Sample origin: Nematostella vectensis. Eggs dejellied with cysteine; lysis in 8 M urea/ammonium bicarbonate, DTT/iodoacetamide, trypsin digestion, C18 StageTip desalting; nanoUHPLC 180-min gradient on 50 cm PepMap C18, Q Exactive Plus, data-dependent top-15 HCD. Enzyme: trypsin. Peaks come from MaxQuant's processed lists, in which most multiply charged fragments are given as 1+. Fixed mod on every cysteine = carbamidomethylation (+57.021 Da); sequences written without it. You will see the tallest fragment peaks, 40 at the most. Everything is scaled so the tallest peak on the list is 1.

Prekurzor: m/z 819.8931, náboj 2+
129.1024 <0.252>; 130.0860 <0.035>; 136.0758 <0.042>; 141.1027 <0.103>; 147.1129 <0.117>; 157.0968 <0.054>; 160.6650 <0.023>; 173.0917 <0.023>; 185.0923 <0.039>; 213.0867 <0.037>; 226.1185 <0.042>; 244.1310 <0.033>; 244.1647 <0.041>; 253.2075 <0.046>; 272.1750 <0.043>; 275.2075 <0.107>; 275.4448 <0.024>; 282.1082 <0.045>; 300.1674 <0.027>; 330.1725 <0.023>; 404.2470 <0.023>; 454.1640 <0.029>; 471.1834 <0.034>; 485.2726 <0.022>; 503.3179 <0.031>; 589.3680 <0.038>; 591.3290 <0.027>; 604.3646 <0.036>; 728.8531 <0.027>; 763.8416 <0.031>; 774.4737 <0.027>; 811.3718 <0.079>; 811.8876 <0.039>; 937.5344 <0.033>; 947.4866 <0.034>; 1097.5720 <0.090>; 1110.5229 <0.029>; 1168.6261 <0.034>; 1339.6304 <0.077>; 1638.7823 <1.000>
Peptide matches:
- SPDGNACYGLTLDKK: 0.99
Modified residues: only the fixed ones | Calculated mass: 1637.7719 Da | Explained intensity: 70% | Cleavages seen: 9 of 14 | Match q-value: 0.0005 | Source protein: Macrophage mannose receptor 1-like (NEMVEDRAFT_v1g196785, A7RGD7) | Organism: Nematostella vectensis | Stretches of unproven order: S1-P2, D3-N5, G9-L10, L12-D13
Marked peaks: 129.1024 (y1-H2O), 130.0860 (y1-NH3), 136.0758 (imm Y), 147.1129 (y1), 157.0968 (a2), 185.0923 (b2), 275.2075 (y2), 282.1082 (b3-H2O), 471.1834 (b5), 503.3179 (y4), 604.3646 (y5), 774.4737 (y7), 811.3718 (prec-NH3 2+), 937.5344 (y8), 1097.5720 (y9), 1638.7823 (prec)